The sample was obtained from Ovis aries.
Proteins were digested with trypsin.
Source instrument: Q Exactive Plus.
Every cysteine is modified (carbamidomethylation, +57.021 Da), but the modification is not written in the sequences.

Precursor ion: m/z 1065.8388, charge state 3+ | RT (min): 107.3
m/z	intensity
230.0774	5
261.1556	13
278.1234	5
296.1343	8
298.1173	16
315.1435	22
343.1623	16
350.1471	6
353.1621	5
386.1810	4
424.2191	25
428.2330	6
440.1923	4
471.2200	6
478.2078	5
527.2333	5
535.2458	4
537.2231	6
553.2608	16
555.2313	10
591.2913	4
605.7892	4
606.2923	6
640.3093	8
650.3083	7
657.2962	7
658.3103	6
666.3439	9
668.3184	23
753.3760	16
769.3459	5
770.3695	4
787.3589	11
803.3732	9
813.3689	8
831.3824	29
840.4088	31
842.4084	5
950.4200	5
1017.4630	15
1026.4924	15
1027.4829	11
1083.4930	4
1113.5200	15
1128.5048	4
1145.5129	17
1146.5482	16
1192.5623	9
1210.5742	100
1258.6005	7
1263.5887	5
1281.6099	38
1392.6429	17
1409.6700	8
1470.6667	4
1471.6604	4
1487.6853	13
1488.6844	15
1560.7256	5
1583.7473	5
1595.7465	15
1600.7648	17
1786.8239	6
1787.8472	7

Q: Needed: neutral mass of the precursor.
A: Evaluating 3 × (m/z − 1.00728) gives 3194.495 Da.

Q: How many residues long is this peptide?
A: Number of residues: 28.

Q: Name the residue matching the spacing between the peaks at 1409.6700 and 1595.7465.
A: With a residue mass of 186.0793, tryptophan (W) matches the gap of 186.0765.

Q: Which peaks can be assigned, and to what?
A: 261.1556 is y_3, 424.2191 is y_4, 553.2608 is y_5, 666.3439 is y_6, 753.3760 is y_7, 840.4088 is y_8, 1026.4924 is y_9, 1113.5200 is y_10, 1210.5742 is y_11, 605.7892 is y_11++, 1281.6099 is y_12, 1409.6700 is y_13, 1595.7465 is y_14, 296.1343 is b_3, 555.2313 is b_6, 278.1234 is b_6++, 668.3184 is b_7, 831.3824 is b_8, 1017.4630 is b_9, 1145.5129 is b_10, 1258.6005 is b_11, 1487.6853 is b_13, 1600.7648 is b_14, 1786.8239 is b_15, 535.2458 is y_5-H2O, 1192.5623 is y_11-H2O, 1263.5887 is y_12-H2O, 1392.6429 is y_13-NH3, 1560.7256 is y_27-H2O++, 537.2231 is b_6-H2O, 650.3083 is b_7-H2O, 813.3689 is b_8-H2O, 230.0774 is int(ND), 315.1435 is int(WQ), 343.1623 is int(LND), 350.1471 is int(YW), 386.1810 is int(WQA), 471.2200 is int(QLND), 478.2078 is int(YWQ), 591.2913 is int(LYWQ), 606.2923 is y_11++ iso1, 1488.6844 is b_13 iso1

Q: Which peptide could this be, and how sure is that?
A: GHTMGALYWQLNDIWQAPSWSSLEYGGK, confident

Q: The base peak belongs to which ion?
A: You are looking at y_11 at m/z 1210.5742, which corresponds to the last 11 residues (PSWSSLEYGGK), charge 1+.

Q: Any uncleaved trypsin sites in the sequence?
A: The peptide contains none.